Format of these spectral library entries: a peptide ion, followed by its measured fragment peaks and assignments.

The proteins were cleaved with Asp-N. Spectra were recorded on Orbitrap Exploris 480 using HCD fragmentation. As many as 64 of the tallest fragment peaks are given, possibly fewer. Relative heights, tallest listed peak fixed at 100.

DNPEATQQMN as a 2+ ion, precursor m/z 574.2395
1) 129.066[5.8]
2) 129.102[6.1]
3) 133.061[100.0] y1+
4) 143.046[6.8]
5) 167.082[3.2]
6) 185.056[14.7]
7) 195.040[6.6]
8) 199.108[8.9] internal PE-CO
9) 202.082[10.3] a2+
10) 212.067[7.8] b2-H2O+
11) 212.103[4.8] internal NP
12) 213.051[11.3] b2-NH3+
13) 227.103[28.0] internal PE
14) 230.077[36.1] b2+
15) 230.114[9.9] internal TQ
16) 231.098[5.2]
17) 239.114[4.3]
18) 240.098[9.7]
19) 243.080[3.3]
20) 247.075[6.5] y2-NH3+
21) 257.124[9.6] internal QQ
22) 260.107[3.5] internal QM
23) 264.101[27.0] y2+
24) 264.127[2.9]
25) 298.140[28.5] internal PEA
26) 310.104[2.9] b3-NH3+
27) 327.131[7.1] b3+
28) 341.146[3.1] internal NPE
29) 357.123[3.0]
30) 358.172[10.0] internal TQQ
31) 369.657[4.2]
32) 371.137[4.4]
33) 374.150[7.4] y3-H2O+
34) 381.177[13.3]
35) 392.161[4.2] y3+
36) 399.187[11.1] internal PEAT
37) 416.215[2.9]
38) 421.136[2.7]
39) 428.179[3.8] a4+
40) 429.210[3.4] internal ATQQ
41) 439.145[11.3] b4-NH3+
42) 456.173[11.0] b4+
43) 502.207[5.2] y4-H2O+
44) 509.237[4.9]
45) 510.183[8.5] b5-NH3+
46) 527.202[6.8]
47) 527.252[9.2]
48) 544.272[6.1]
49) 593.222[4.7]
50) 610.247[9.7] b6-H2O+
51) 611.230[5.9] b6-NH3+
52) 628.258[8.9] b6+
53) 637.295[6.4]
54) 638.280[5.2]
55) 655.305[19.5] internal PEATQQ
56) 738.307[4.1] b7-H2O+
57) 739.299[2.9]
58) 756.320[2.9] b7+
59) 768.338[2.8]
60) 786.344[2.8]
61) 867.351[4.5] b8-NH3+
62) 884.374[6.6] b8+
63) 901.379[3.9] y8-NH3+
64) 918.399[2.9] y8+
Conf.: 99%

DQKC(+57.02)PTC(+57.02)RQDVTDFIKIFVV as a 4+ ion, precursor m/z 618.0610
1) 120.081[79.2] immonium F
2) 129.103[100.0]
3) 131.733[8.3]
4) 133.061[10.6]
5) 143.991[6.7]
6) 166.728[7.6]
7) 169.234[7.9]
8) 181.958[7.7]
9) 183.150[13.4]
10) 186.771[8.1]
11) 195.727[7.5]
12) 199.179[8.0]
13) 217.154[15.4] y2+
14) 219.150[8.8]
15) 231.149[12.6]
16) 233.165[23.6]
17) 240.134[10.0]
18) 244.094[24.2] b2+
19) 296.185[8.8]
20) 372.189[10.3] b3+
21) 430.516[8.0] b10+++
22) 484.019[10.0]
23) 523.730[9.1] b8++
24) 532.220[13.4] b4+
25) 547.031[10.2]
26) 556.001[7.9]
27) 574.945[11.0]
28) 605.402[11.8] y5+
29) 612.341[9.1]
30) 645.273[12.3] b10++
31) 646.268[10.1]
32) 694.808[9.1] b11++
33) 708.342[14.1]
34) 714.004[11.0]
35) 745.336[10.3] b12++
36) 802.847[30.8] b13++
37) 876.379[42.8] b14++
38) 918.357[10.6]
39) 918.937[10.9]
40) 932.431[12.2]
41) 932.918[23.7] b15++
42) 1073.474[14.4]
Conf.: 99%

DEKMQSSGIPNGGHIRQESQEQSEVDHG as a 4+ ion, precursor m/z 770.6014
1) 129.103[39.8]
2) 143.119[4.2]
3) 212.103[7.2] internal PN
4) 213.098[25.4] y2+
5) 217.081[9.0] a2+
6) 317.184[3.8]
7) 328.126[11.2] y3+
8) 355.163[3.9] b3-H2O+
9) 423.176[5.3] b8-H2O++
10) 427.194[6.5] y4+
11) 428.214[4.8]
12) 432.182[4.0] b8++
13) 486.203[6.1] b4-H2O+
14) 504.212[9.8] b4+
15) 556.238[4.5] y5+
16) 602.797[4.4]
17) 619.289[5.9]
18) 632.272[9.7] b5+
19) 643.268[13.2] y6+
20) 667.321[6.9]
21) 669.638[4.5] y18+++
22) 676.978[4.5]
23) 690.314[4.6]
24) 690.644[6.8]
25) 695.984[14.9]
26) 696.315[32.8]
27) 701.987[93.2] y19+++
28) 705.584[4.2]
29) 709.586[5.3] y26++++
30) 732.380[7.1]
31) 754.303[5.1] y7-NH3+
32) 764.838[6.0] y13++
33) 766.352[4.6] parent-NH3++++
34) 766.596[7.9] parent-NH3++++ 13C
35) 821.373[6.5] y14++
36) 827.342[3.7]
37) 830.881[4.0]
38) 839.392[3.8]
39) 845.341[6.8] b8-H2O+
40) 854.062[9.5]
41) 863.357[28.9] b8+
42) 888.921[4.1]
43) 889.913[7.0] y15++
44) 900.365[7.1] y8+
45) 918.423[5.4] y16++
46) 937.924[5.3] y17-H2O++
47) 946.435[15.5]
48) 946.930[40.2] y17++
49) 958.437[4.9] b9-H2O+
50) 976.439[19.7] b9+
51) 989.490[3.8]
52) 995.438[7.0] y18-NH3++
53) 1003.952[19.3] y18++
54) 1009.440[5.6]
55) 1009.939[8.7]
56) 1014.959[6.2]
57) 1034.960[3.9]
58) 1043.475[8.3] y19-H2O++
59) 1043.969[27.1] y19-NH3++
60) 1052.477[100.0] y19++
61) 1115.464[5.1] y10+
62) 1224.563[4.2] y23++
63) 1225.056[7.0] y23++ 13C
64) 1891.852[4.8]
Conf.: 99%

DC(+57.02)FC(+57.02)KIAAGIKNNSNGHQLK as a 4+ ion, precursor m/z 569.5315
1) 120.081[44.0] immonium F
2) 129.102[100.0] y1-H2O+
3) 130.087[8.4] y1-NH3+
4) 133.043[7.6] immonium C(cam)
5) 133.061[47.4]
6) 136.076[15.3]
7) 147.113[18.5] y1+
8) 157.061[4.5]
9) 159.077[11.9]
10) 165.102[8.3]
11) 248.070[17.9] a2+
12) 259.039[6.1]
13) 260.197[8.7] y2+
14) 272.107[5.7]
15) 276.065[33.3] b2+
16) 280.112[9.1] internal C(+57.02)F-CO
17) 289.133[13.3] internal C(+57.02)K
18) 291.081[5.1]
19) 291.672[6.8] y5++
20) 308.106[15.4] internal C(+57.02)F
21) 332.124[8.0]
22) 370.245[6.5] y3-H2O+
23) 388.256[8.2] y3+
24) 398.679[13.9]
25) 423.134[7.6] b3+
26) 460.914[5.7] y13+++
27) 497.247[6.5] y9-H2O++
28) 506.255[7.3] y9++
29) 514.780[5.2]
30) 525.319[8.0] y4+
31) 549.291[5.0] internal FC(+57.02)KI
32) 565.276[4.7] parent-NH3++++
33) 582.338[11.9] y5+
34) 583.166[13.5] b4+
35) 596.790[6.1]
36) 603.226[5.3]
37) 610.360[5.9]
38) 612.662[10.7]
39) 618.333[10.8] y17+++
40) 624.292[4.7]
41) 638.318[5.2]
42) 646.842[8.9] y12-NH3++
43) 655.355[9.4] y12++
44) 655.853[11.7] y12++ 13C
45) 661.680[10.1]
46) 667.357[8.7] y18+++
47) 667.691[13.8] y18+++ 13C
48) 682.360[13.2] y13-NH3++
49) 690.873[24.6] y13++
50) 696.379[7.3] y6+
51) 711.260[6.0] b5+
52) 717.878[16.9] y14-NH3++
53) 726.322[5.7]
54) 726.396[20.7] y14++
55) 726.892[22.9] y14++ 13C
56) 774.423[5.3] y15-NH3++
57) 782.933[10.7] y15++
58) 783.425[14.8]
59) 824.348[13.1] b6+
60) 846.981[10.8] y16++
61) 895.378[4.8] b7+
62) 897.456[10.1] y8+
63) 1011.496[16.5] y9+
64) 1023.438[6.0] b9+
Conf.: 99%

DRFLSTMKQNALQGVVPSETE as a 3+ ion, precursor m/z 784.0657
1) 120.081[10.7] immonium F
2) 129.103[19.5] internal GV-CO
3) 130.050[10.2] y1-H2O+
4) 136.076[12.0]
5) 148.061[53.5] y1+
6) 157.098[19.5] internal GV
7) 167.082[18.8] internal PS-H2O
8) 185.092[29.8] internal PS
9) 186.088[11.5] internal NA
10) 213.088[8.1]
11) 231.098[16.4] y2-H2O+
12) 249.108[64.1] y2+
13) 285.157[11.5] internal QGV
14) 296.124[37.3] internal PSE-H2O
15) 299.172[7.9] internal NAL
16) 314.134[30.9] internal PSE
17) 318.130[7.4] internal SET
18) 397.172[14.3]
19) 415.181[22.1] internal PSET
20) 447.172[9.8] y4-H2O+
21) 532.287[24.9] b4+
22) 544.225[20.1] y5-H2O+
23) 562.236[100.0] y5+
24) 619.321[11.5] b5+
25) 632.826[7.8]
26) 646.827[8.1] b11++
27) 661.306[13.0] y6+
28) 696.358[7.3]
29) 703.368[9.6] b12++
30) 712.382[7.8]
31) 720.371[10.5] b6+
32) 742.244[7.3]
33) 744.381[6.9]
34) 749.375[7.2]
35) 751.093[16.3]
36) 758.956[10.7]
37) 767.401[10.3] b13++
38) 777.253[7.4]
39) 787.398[15.3] b14-NH3++
40) 795.907[13.9] b14++
41) 804.363[10.0]
42) 816.926[7.2]
43) 823.429[14.1]
44) 831.448[33.1]
45) 836.438[14.8] b15-H2O++
46) 836.932[20.5] b15-NH3++
47) 845.443[26.4] b15++
48) 845.939[33.0] b15++ 13C
49) 851.410[41.8] b7+
50) 868.440[14.6]
51) 871.280[7.1]
52) 872.469[7.1]
53) 877.273[9.3]
54) 880.983[7.2]
55) 882.452[8.8]
56) 885.107[8.4]
57) 886.288[9.1]
58) 886.464[8.5] b16-NH3++
59) 887.958[8.2]
60) 888.113[7.4]
61) 894.977[13.6] b16++
62) 895.480[17.5] b16++ 13C
63) 979.500[13.7] b8+
64) 988.028[7.8]
Conf.: 99%